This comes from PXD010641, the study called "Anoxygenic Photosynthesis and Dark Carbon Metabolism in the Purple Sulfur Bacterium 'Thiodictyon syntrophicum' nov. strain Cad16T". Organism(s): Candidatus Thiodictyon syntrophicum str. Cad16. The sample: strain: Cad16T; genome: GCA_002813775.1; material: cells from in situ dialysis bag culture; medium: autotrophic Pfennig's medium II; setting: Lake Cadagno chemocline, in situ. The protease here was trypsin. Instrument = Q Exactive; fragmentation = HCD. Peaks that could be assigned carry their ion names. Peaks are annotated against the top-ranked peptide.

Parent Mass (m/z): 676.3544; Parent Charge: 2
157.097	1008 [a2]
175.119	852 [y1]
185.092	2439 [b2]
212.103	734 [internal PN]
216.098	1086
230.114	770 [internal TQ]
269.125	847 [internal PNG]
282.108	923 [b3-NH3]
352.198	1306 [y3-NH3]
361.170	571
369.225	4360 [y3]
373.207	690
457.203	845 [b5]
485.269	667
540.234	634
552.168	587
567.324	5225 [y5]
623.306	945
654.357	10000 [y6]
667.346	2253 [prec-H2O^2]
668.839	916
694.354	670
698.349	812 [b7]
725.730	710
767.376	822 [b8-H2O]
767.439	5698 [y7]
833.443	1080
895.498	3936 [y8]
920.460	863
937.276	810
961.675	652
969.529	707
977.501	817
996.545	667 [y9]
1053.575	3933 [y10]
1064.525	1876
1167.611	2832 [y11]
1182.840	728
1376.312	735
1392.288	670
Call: SPNGTQISPTPPR
ID confidence: 99%
Precursor error: +3.7 ppm
Share of listed intensity explained: 75%
Backbone bonds with an ion: 9 of 12
Source protein: Sulfide:quinone reductase (THSYN_32215, A0A2K8UJ33)
Position in protein: 362-374
Organism: Candidatus Thiodictyon
Neutral mass: 1350.694 Da